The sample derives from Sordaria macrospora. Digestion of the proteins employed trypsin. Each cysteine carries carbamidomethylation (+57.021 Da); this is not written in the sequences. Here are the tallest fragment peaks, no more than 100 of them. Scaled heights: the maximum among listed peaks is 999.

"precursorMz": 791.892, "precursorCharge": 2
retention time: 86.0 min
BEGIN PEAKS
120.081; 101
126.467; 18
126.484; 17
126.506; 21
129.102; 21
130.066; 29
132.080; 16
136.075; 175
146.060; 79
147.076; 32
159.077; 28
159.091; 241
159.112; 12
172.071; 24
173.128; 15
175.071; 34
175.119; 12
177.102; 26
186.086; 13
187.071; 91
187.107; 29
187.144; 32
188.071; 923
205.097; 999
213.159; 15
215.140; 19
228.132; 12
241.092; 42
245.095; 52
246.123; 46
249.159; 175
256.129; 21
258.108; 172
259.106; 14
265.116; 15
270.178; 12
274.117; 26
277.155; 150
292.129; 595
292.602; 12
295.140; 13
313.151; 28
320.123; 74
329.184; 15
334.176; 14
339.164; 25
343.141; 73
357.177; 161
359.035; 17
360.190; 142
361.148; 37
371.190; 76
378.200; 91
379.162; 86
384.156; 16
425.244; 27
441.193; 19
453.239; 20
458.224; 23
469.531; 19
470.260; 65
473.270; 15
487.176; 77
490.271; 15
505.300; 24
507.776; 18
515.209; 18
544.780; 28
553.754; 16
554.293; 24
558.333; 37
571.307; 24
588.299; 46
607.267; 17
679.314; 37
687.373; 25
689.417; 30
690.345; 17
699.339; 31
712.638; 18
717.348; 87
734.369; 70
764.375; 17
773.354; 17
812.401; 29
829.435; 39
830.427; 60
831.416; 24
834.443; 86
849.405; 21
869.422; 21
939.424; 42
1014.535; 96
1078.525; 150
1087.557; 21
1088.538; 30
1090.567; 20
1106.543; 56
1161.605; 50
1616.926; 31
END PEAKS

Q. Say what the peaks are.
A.
205.097,y(1) +W
292.129,y(2) +S
379.162,y(3) +S
679.314,y(6) +NSV
849.405,y(8) +LG
277.155,b(2) +LY
378.200,b(3) +T
734.369,b(6) +LNE
274.117,y(2)-H2O
361.148,y(3)-H2O
360.190,b(3)-H2O
473.270,b(4)-H2O
588.299,b(5)-NH3
717.348,b(6)-NH3
829.435,b(7)-H2O
830.427,b(7)-NH3
1087.557,b(10)-H2O
1088.538,b(10)-NH3
249.159,a(2)
147.076,int. SS-CO
159.112,int. SV-CO
172.071,int. GN
175.071,int. SS
187.107,int. SV
187.144,int. TL-CO
215.140,int. TL
228.132,int. LN
265.116,int. YT
329.184,int. TLN
339.164,int. LNE-H2O
357.177,int. LNE
458.224,int. TLNE
470.260,int. LNEL
136.075,Y immonium
159.091,W immonium

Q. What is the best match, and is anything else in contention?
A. {"LYTLNELGNSVSSW": "high"}